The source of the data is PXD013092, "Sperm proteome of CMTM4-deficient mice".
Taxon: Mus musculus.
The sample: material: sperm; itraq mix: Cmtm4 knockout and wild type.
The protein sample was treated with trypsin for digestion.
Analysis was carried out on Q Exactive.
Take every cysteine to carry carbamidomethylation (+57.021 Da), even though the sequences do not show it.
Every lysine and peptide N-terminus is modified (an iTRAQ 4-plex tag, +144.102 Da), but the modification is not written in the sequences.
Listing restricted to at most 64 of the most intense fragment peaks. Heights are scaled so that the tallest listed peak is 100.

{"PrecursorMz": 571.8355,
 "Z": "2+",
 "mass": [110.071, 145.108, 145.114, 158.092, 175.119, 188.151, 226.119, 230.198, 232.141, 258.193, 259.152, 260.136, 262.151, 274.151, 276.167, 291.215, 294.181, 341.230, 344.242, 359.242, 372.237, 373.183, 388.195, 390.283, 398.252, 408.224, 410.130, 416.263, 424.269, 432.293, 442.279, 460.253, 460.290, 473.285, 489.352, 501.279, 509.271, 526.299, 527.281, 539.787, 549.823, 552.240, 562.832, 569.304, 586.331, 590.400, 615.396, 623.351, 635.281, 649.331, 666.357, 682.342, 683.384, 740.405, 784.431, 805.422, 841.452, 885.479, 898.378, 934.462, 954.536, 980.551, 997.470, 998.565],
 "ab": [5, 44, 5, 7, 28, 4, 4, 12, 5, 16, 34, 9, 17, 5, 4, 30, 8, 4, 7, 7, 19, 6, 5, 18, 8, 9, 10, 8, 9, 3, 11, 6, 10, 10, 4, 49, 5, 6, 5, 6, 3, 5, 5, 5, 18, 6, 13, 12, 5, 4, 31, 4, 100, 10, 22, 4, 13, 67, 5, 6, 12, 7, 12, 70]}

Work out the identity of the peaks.
mz,ion
145.11,cleaved tag
158.09,y1-NH3
175.12,y1
230.20,a1
258.19,b1
276.17,y2
294.18,internal PPV
341.23,b2-H2O
359.24,b2
373.18,y3-NH3
408.22,internal PPVN
432.29,a3
442.28,b3-H2O
460.29,b3
509.27,internal PPVNT
562.83,p-H2O^2+
569.30,y5-NH3
586.33,y5
666.36,y6-NH3
683.38,y6
784.43,y7
885.48,y8

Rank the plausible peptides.
LTTPPVNTR
Confidence: near certain, 99%

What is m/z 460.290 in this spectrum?
That peak, m/z 460.290, is b3: the first 3 residues (LTT), charge 1+.

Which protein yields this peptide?
Stalled ribosome sensor GCN1 (Gcn1, E9PVA8), residues 2084 to 2092.

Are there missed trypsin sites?
None present.